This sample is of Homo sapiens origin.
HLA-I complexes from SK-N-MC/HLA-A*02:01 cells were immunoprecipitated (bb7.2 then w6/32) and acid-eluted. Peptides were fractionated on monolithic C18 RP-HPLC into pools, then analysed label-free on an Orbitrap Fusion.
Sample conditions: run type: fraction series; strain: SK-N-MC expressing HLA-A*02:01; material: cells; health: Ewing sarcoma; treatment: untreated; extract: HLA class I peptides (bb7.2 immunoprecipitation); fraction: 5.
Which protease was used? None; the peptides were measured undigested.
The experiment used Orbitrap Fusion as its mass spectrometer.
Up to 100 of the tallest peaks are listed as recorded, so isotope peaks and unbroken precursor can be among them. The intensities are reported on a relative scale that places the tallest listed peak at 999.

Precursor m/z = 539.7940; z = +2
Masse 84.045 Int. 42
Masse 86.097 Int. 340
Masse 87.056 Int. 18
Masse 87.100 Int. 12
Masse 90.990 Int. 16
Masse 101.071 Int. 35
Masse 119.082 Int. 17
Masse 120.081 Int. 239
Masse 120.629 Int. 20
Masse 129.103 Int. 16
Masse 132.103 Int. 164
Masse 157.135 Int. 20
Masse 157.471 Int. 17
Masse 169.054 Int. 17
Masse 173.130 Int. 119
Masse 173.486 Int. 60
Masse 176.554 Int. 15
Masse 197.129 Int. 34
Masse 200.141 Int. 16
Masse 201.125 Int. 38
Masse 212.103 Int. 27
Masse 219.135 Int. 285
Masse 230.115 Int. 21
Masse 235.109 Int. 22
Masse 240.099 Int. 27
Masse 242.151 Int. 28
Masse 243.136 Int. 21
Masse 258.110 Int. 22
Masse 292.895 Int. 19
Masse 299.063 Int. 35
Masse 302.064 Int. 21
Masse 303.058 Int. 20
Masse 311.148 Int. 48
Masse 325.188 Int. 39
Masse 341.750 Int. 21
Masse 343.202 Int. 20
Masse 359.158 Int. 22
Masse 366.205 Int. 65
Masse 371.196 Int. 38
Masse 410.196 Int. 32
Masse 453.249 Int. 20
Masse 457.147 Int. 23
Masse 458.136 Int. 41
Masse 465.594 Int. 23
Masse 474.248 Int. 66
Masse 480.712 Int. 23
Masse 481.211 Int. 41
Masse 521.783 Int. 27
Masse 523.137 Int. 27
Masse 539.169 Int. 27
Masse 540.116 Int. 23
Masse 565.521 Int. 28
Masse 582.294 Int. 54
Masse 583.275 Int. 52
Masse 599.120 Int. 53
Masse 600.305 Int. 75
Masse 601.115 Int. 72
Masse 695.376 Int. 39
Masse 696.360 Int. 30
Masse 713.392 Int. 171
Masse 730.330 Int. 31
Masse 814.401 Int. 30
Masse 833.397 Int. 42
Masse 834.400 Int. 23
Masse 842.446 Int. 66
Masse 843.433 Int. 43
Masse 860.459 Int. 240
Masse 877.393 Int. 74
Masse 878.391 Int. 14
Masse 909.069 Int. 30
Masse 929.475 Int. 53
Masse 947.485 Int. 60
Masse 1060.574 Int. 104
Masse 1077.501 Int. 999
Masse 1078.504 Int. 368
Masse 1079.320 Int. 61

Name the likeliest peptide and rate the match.
QLTQELFSL
Estimated probability: 99%

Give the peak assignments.
84.045,Imm-E-18
86.097,Imm-L/I
87.100,Imm-L/I isotope
101.071,a1
120.081,Imm-F
132.103,y1
201.125,y2-18
212.103,int. TQ-18
219.135,y2
230.115,int. TQ
235.109,int. FS
240.099,int. QE-18
242.151,b2
243.136,int. EL
258.110,int. QE
325.188,b3-18
343.202,b3
359.158,int. TQE
366.205,y3
371.196,int. QEL
453.249,b4-18
582.294,b5-18
583.275,b5-17
600.305,b5
695.376,b6-18
696.360,b6-17
713.392,b6
842.446,b7-18
843.433,b7-17
860.459,b7
929.475,b8-18
947.485,b8

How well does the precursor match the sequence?
From the calculated m/z, 539.7926, an error of +2.6 ppm follows.